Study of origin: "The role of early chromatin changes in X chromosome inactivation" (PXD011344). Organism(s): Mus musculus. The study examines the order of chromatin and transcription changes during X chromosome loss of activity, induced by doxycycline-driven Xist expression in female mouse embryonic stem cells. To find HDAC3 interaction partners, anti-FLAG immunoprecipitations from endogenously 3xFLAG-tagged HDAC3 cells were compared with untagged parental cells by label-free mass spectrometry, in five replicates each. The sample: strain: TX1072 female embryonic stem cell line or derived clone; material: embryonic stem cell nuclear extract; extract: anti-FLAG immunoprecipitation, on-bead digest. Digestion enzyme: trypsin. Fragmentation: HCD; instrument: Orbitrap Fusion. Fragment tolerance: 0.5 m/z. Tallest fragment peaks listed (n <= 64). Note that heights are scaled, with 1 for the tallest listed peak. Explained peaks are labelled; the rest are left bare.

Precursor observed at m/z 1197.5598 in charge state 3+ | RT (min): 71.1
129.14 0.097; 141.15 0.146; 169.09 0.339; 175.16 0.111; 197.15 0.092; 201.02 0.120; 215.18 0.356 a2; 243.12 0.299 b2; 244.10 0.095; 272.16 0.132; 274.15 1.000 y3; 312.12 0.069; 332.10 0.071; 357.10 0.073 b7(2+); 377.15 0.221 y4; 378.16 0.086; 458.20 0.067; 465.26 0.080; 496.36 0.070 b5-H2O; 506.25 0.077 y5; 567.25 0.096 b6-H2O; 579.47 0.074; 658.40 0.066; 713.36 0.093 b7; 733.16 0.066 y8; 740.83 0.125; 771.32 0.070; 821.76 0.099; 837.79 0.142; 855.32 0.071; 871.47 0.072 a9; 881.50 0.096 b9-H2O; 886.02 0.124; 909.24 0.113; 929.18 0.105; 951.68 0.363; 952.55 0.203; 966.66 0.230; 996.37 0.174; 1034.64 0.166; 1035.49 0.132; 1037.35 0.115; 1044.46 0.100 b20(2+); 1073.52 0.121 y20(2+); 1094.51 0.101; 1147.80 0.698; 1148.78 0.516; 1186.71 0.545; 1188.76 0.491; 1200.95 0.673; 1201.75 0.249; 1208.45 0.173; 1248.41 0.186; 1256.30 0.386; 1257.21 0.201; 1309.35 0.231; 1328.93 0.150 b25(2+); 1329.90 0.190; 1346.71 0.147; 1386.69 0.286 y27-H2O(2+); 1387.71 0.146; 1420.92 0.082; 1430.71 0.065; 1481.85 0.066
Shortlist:
  EILGTAQSVGCNVDGRHPHDIIDDINSGAVECPAS picked at isotope +1 (confidence 35%)
  EILGTAQSVGCNVDGR[Deamidated]HPHDIIDDINSGAVECPAS (confidence 20%)
  EILGTAQSVGCN[Deamidated]VDGRHPHDIIDDINSGAVECPAS (confidence 15%)
  EILGTAQSVGCNVDGRHPHDIIDDIN[Deamidated]SGAVECPAS (confidence 10%)
  anything else (confidence 20%)